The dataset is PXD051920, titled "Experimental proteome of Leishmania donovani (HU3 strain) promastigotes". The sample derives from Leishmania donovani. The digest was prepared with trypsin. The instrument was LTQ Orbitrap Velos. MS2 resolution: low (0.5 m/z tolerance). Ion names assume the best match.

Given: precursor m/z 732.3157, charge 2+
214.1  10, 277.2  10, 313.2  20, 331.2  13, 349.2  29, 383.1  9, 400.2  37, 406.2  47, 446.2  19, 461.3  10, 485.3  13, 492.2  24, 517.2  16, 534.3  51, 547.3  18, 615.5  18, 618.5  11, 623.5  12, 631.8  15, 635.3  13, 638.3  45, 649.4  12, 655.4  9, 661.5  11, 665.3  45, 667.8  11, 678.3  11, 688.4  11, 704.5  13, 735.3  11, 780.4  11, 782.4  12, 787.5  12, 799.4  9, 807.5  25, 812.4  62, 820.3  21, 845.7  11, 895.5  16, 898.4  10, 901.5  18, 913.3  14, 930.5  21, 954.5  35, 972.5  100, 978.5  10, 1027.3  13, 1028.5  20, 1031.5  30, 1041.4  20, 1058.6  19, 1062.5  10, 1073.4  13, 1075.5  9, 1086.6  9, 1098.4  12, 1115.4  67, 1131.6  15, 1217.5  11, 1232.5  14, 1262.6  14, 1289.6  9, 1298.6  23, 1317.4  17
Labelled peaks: {"b3-H2O+": 331.2, "b3+": 349.2, "y3+": 406.2, "b4+": 492.2, "y4+": 534.3, "y9++": 631.8, "b5-NH3+": 635.3, "y5+": 665.3, "b6-NH3+": 782.4, "b6+": 799.4, "y6+": 812.4, "b7-NH3+": 913.3, "b7+": 930.5, "y7+": 972.5, "b8-NH3+": 1041.4, "b8+": 1058.6, "y8-NH3+": 1098.4, "y8+": 1115.4, "y9+": 1262.6, "a10+": 1289.6, "b10+": 1317.4}
Peptide: NSFE(+14.02)C(+57.02)FMQC(+57.02)VK
Match confidence: 0.90
Runners-up: -
Formula: C62H94N16O19S3 | Share of listed intensity explained: 48% | Bond coverage: 8 of 10 | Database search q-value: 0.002 | Precursor neutral mass: 1462.617 Da